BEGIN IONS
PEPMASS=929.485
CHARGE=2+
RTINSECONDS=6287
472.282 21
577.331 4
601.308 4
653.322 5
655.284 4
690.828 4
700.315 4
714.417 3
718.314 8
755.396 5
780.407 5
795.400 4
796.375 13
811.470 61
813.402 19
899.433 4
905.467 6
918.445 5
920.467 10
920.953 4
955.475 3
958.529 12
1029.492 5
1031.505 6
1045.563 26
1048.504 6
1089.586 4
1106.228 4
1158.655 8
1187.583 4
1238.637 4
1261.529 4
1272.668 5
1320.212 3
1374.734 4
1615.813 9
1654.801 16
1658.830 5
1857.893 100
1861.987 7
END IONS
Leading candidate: SLAEANNLSFPLEPLSR
Match confidence: good
Modifications: none
Formula: C82H132N22O27
Organism: Homo sapiens
Peak labels: y4+ = 472.28, y6+ = 714.42, y7+ = 811.47, y8+ = 958.53, y9+ = 1045.56, y10+ = 1158.66, y11+ = 1272.67, b7+ = 700.32, b8+ = 813.40, b8-H2O+ = 795.40, b8-NH3+ = 796.38, b10-H2O+ = 1029.49, p-H2O++ = 920.47, p-NH3++ = 920.95

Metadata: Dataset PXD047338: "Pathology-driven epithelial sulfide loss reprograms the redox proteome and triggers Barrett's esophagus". Source species: Homo sapiens. Recorded for this sample: material: esophageal biopsy. Protein cleavage by trypsin. Instrument = timsTOF Pro 2.